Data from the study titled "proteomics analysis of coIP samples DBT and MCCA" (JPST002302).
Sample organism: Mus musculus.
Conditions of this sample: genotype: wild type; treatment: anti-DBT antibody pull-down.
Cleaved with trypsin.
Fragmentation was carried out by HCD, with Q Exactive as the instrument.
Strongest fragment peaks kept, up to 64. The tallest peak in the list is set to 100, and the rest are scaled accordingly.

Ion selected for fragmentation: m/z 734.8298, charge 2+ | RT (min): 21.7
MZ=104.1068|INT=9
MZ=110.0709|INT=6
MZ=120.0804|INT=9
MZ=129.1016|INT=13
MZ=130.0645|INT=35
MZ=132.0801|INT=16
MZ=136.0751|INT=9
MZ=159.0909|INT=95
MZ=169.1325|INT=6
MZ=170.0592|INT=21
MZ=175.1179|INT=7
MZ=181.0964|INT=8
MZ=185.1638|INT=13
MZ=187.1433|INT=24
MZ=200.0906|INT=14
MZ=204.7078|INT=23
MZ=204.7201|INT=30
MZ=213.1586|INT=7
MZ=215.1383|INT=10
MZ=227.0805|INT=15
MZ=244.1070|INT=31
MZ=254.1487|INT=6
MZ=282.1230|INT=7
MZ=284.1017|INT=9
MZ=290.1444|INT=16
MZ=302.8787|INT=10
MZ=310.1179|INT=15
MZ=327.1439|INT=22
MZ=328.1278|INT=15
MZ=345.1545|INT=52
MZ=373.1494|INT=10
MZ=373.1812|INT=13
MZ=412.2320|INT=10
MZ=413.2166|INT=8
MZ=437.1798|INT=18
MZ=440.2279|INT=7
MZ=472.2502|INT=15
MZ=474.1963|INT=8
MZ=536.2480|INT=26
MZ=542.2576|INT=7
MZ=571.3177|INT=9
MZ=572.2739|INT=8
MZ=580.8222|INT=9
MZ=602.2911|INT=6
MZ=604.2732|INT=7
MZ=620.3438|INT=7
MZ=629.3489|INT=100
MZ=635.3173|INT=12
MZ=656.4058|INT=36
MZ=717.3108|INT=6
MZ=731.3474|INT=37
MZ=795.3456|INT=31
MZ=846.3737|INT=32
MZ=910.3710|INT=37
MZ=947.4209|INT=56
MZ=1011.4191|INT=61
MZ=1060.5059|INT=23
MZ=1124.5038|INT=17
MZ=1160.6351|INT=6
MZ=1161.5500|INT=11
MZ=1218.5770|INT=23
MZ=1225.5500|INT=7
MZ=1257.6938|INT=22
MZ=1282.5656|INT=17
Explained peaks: 159.0909 (immonium W); 244.1070 (b2); 290.1444 (y2); 327.1439 (b3-H2O); 345.1545 (b3); 373.1812 (y3-CH4SO); 437.1798 (y3); 440.2279 (b4-H2O); 472.2502 (y4-CH4SO); 474.1963 (DC(+57.02)VV internal); 536.2480 (y4); 571.3177 (y5-CH4SO); 604.2732 (y10-H2O(2+)); 635.3173 (y5); 731.3474 (y6-CH4SO); 795.3456 (y6); 846.3737 (y7-CH4SO); 910.3710 (y7); 947.4209 (y8-CH4SO); 1011.4191 (y8); 1060.5059 (y9-CH4SO); 1124.5038 (y9); 1161.5500 (y10-CH4SO); 1218.5770 (y11-CH4SO); 1225.5500 (y10); 1282.5656 (y11)
Assignment: WGTLTDC(+57.02)VVM(+15.99)RD 99%
Modified residues: carbamidomethylation on C7 and oxidation on M10; Chemical formula: C61H97N17O21S2; Theoretical neutral mass: 1467.6486 Da; Error: -2.4 ppm; Share of listed intensity explained: 54%; Neutral mass: 1467.645 Da